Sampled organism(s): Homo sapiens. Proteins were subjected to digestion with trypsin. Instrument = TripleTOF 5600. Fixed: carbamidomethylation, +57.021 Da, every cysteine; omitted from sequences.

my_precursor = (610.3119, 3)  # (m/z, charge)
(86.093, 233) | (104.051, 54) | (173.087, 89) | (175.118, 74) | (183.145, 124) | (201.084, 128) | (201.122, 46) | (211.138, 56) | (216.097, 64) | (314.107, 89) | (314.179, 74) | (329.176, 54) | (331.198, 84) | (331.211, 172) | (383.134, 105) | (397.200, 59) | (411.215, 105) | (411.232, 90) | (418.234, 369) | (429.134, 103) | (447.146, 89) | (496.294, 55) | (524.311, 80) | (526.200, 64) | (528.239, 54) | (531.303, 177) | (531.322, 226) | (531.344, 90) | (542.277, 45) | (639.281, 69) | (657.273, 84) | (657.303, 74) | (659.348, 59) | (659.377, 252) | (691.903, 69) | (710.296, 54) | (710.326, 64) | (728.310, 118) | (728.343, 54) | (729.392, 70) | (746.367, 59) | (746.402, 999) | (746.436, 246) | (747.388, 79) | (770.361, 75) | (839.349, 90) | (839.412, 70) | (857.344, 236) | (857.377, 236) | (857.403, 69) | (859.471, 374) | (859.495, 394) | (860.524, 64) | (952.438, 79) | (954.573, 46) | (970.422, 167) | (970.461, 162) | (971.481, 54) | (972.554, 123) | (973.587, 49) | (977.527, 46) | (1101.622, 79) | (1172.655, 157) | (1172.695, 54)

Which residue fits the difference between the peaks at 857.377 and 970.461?
The gap is 113.084, which matches leucine or isoleucine (L/I), residue mass 113.084.

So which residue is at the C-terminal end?
Arginine, written R.

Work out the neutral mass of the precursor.
Mass (neutral) 1827.914 Da, computed as (m/z − 1.00728) × 3.

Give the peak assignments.
y(1) at 175.118, y(3) at 331.211, y(4) at 418.234, y(5) at 531.322, y(6) at 659.377, y(7) at 746.402, y(8) at 859.495, y(10) at 1101.622, y(11) at 1172.655, y(13) 2+ at 691.903, b(2) at 201.084, b(4) at 447.146, b(6) at 657.303, b(7) at 728.343, b(8) at 857.377, b(9) at 970.461, y(3)-NH3 at 314.179, y(7)-NH3 at 729.392, y(9)-H2O at 954.573, b(5)-H2O at 526.200, b(6)-H2O at 639.281, b(7)-H2O at 710.326, b(8)-H2O at 839.349, b(9)-H2O at 952.438, int(LS) at 201.122, int(SQ) at 216.097, Imm-L/I at 86.093, Imm-M at 104.051

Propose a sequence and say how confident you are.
{"EAMDPIAELLSQLSGVR": "high"}

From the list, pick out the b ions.
b2, b4, b6, b7, b8 and b9.

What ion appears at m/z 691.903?
m/z 691.903, ion y(13) 2+, the last 13 residues (PIAELLSQLSGVR), charge 2+.